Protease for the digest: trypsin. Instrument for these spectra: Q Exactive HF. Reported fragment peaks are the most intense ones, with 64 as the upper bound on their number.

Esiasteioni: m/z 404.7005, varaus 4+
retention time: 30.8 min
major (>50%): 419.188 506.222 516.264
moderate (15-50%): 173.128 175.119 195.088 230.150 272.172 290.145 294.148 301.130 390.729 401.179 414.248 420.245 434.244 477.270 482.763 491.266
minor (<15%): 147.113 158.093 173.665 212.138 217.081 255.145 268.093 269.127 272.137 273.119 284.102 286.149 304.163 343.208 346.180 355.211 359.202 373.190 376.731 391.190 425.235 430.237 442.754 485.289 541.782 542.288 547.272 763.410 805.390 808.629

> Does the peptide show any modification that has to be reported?
No, none.

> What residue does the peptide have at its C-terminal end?
Aspartate (D)

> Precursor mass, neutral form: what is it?
In daltons, 1614.773, from (m/z − 1.00728) × 4.

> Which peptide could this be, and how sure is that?
LRRPEGASNESERD 99%

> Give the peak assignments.
y2 (290.145), y3 (419.188), y4 (506.222), b4+++ (175.119), b6++ (355.211), b7++ (390.729), b8++ (434.244), b9++ (491.266), y2-H2O (272.137), y2-NH3 (273.119), y3-H2O (401.179), b7-NH3 (763.410), b8-H2O++ (425.235), b10-NH3++ (547.272), int(ES) (217.081), int(ER) (286.149)

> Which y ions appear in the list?
y2, y3 and y4.